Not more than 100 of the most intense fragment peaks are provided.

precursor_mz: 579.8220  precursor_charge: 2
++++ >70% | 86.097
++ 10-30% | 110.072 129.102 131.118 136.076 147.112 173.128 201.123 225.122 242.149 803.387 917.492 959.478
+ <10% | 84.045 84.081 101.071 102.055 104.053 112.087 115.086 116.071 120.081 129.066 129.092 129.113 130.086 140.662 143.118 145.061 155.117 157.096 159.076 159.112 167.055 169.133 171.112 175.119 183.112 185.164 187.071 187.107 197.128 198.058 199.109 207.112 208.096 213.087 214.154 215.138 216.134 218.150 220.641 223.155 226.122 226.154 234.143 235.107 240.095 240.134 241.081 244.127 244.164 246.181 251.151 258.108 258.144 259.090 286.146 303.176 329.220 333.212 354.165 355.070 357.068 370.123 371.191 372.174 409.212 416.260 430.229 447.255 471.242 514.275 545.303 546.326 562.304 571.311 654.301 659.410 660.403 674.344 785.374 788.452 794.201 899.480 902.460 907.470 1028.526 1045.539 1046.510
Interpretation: LQEEIVNSVK 0.99
Mods: none | Calculated mass: 1157.6292 Da | Precursor mass error: +0.2 ppm | Matched intensity: 53% | Bond coverage: 9 of 9 | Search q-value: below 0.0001 | Stretches of unproven order: none
Assigned peaks: E-18 immonium 84.045, K-17 immonium 84.081, L/I immonium 86.097, Q immonium 101.071, E immonium 102.055, y1-18 129.102, y1-17 130.086, y1 147.112, SV-28 internal 159.112, SV internal 187.107, a2 214.154, b2-17 225.122, QE-18 internal 240.095, EE-18 internal 241.081, b2 242.149, y2 246.181, QE internal 258.108, EE internal 259.090, y3 333.212, b3-17 354.165, b3 371.191, EEI internal 372.174, y4-17 430.229, y4 447.255, EEIV internal 471.242, y9-18(2+) 514.275, y5 546.326, precursor-17(2+) 571.311, y6 659.410, y7 788.452, y8-18 899.480, y8 917.492, y9-17 1028.526, y9 1045.539

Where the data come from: Organism(s): Homo sapiens. The study asks which proteins interact with the previously uncharacterised protein CYYR1. HEK293 cells were transfected with GFP-CYYR1 or GFP alone, and lysates were purified on GFP-Trap resin and compared by label-free quantitative proteomics, with five biological replicates per condition. The sample: strain: HEK293; material: cell lysate; extract: GFP-Trap affinity pull-down. Protease: trypsin. Which instrument and fragmentation? Q Exactive HF-X and HCD.